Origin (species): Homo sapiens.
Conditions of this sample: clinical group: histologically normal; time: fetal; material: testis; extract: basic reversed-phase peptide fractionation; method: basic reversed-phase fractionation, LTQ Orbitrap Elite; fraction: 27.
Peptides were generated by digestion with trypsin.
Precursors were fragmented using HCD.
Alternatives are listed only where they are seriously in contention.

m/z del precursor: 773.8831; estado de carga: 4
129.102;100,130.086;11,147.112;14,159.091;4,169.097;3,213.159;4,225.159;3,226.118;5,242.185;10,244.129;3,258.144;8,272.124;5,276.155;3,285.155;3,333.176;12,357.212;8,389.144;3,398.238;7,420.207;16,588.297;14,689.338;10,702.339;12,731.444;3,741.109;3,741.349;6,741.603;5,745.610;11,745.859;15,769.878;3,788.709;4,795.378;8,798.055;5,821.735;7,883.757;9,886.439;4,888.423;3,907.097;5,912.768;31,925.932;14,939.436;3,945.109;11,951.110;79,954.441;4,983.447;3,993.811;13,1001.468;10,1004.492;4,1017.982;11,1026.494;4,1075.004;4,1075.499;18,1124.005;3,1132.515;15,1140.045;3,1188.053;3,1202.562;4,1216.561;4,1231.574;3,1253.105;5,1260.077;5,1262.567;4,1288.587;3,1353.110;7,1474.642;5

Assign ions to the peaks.
147.112 (y(1)) | 276.155 (y(2)) | 333.176 (y(3)) | 420.207 (y(4)) | 588.297 (y(6)) | 702.339 (y(7)) | 689.338 (y(12)(2+)) | 795.378 (y(14)(2+)) | 925.932 (y(16)(2+)) | 983.447 (y(17)(2+)) | 788.709 (y(20)(3+)) | 821.735 (y(21)(3+)) | 883.757 (y(22)(3+)) | 912.768 (y(23)(3+)) | 951.110 (y(24)(3+)) | 993.811 (y(25)(3+)) | 745.610 (y(25)(4+)) | 242.185 (b(2)) | 357.212 (b(3)) | 1253.105 (b(20)(2+)) | 129.102 (y(1)-H2O) | 130.086 (y(1)-NH3) | 258.144 (y(2)-H2O) | 225.159 (b(2)-NH3) | 169.097 (internal PA) | 244.129 (internal KD) | 389.144 (internal DSW) | 159.091 (Imm-W) | 745.859 (y(25)(4+) iso1)

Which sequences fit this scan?
LKDSWVERLDFNPDRYLQDNPASGEK
Confidence: 99%
Alternative assignments: none